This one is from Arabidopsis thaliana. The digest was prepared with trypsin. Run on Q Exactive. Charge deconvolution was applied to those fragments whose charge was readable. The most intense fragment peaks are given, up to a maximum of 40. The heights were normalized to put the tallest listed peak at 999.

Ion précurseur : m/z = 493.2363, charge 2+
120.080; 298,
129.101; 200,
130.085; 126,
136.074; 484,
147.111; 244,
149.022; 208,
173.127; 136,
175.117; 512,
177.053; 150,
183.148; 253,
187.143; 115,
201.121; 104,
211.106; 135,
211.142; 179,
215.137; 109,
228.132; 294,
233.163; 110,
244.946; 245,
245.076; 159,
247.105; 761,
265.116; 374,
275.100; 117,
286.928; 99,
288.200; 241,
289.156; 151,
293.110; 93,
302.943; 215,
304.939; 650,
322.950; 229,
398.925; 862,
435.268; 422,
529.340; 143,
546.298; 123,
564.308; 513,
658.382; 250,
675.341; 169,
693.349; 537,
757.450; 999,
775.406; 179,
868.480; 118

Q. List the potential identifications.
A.
1. EYEEFLR	99%

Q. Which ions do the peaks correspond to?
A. 693.349 y5; 564.308 y4; 175.117 y1; 136.074 immonium Y; 435.268 y3; 265.116 a2; 120.080 immonium F; 288.200 y2; 675.341 y5-H2O; 546.298 y4-H2O; 275.100 b2-H2O; 293.110 b2